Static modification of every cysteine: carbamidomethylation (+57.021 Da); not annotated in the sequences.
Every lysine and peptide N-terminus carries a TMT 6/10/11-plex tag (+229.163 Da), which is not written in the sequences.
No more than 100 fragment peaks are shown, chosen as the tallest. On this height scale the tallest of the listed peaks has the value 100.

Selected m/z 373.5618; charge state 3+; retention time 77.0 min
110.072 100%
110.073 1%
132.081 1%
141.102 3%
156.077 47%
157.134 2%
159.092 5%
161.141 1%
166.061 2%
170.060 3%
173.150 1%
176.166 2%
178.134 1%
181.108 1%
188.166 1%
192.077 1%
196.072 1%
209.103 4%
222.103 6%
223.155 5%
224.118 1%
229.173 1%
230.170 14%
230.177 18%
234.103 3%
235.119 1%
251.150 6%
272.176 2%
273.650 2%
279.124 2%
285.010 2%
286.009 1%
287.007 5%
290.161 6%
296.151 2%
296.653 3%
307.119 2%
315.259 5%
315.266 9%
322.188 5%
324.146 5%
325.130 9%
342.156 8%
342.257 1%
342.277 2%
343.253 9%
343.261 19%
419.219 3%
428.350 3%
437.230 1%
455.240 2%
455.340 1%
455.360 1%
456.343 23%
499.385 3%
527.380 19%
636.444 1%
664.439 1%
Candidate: ILAHLWH
Match probability: 99%
Calculated mass: 1117.6599 Da | Matched intensity: 70% | Bonds covered: 6 of 6 | Source protein: Replication factor C subunit 2 (RFC2, P35250) | Protein's organism: Homo sapiens | Neutral mass: 1117.664 Da | Peptide ends: one end was not made by the enzyme | Order taken from the database: none
Peaks accounted for: imm(H) (110.072), y1 (156.077), imm(W) (159.092), int(AH-CO) (181.108), int(AH) (209.103), int(HL-CO) (223.155), cleaved tag (230.170), int(HL) (251.150), y4^2 (296.653), a1 (315.259), int(LAH) (322.188), y2-H2O (324.146), y2 (342.156), b1 (343.253), a2 (428.350), y3-H2O (437.230), y3 (455.240), b2 (456.343), a3 (499.385), b3 (527.380), a4 (636.444), b4 (664.439)

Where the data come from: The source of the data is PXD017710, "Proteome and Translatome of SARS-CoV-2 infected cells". This one is from Homo sapiens. Sample details: run type: fraction series; material: cells; fraction: 8. The proteins had been digested by trypsin. Acquisition details: instrument Q Exactive HF, fragmentation HCD.